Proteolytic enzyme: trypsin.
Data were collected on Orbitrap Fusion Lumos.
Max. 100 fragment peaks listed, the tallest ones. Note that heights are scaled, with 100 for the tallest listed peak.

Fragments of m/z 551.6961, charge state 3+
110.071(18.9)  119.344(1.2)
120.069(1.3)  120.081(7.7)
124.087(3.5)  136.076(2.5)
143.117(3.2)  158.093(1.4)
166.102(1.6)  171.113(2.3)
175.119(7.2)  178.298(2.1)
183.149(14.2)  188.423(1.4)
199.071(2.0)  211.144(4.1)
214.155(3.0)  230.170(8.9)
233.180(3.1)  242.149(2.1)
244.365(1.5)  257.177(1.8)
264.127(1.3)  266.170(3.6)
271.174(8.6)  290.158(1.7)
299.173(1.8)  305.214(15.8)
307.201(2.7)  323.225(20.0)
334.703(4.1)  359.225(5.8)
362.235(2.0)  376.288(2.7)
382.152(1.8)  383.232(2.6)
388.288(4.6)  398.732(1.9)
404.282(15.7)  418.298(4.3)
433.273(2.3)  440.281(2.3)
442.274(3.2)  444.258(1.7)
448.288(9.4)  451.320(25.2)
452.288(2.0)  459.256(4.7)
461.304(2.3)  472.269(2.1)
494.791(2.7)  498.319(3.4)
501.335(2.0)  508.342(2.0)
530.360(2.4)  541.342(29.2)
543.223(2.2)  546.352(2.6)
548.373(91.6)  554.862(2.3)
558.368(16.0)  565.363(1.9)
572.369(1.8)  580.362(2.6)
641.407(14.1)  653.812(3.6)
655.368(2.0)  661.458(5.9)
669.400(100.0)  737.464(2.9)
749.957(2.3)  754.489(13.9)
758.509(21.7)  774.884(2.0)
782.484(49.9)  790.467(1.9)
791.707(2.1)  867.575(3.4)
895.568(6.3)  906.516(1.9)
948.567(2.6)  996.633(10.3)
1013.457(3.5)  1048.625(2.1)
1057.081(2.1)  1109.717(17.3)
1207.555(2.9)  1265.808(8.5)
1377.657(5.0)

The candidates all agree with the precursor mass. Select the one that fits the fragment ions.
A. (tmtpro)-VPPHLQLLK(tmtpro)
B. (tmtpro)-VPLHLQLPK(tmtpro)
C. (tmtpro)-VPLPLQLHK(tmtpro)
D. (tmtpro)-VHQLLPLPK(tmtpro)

Answer: D
How many b and y ions match? 3 for A, 5 for B, 3 for C and 11 for D.

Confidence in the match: very high
Identified fragments:
Imm-H	110.071
int(LP-CO)	183.149
int(LP)	211.144
int(QL-CO)	214.155
int(QL)	242.149
b2(2+)	271.174
whole tag	305.214
a1	376.288
b4-NH3(2+)	383.232
b1	404.282
b5(2+)	448.288
y1	451.320
int(QLLP)	452.288
y2-H2O	530.360
b2	541.342
y2	548.373
a3	641.407
y3	661.458
b3	669.400
a4	754.489
y4	758.509
b4	782.484
a5	867.575
b5	895.568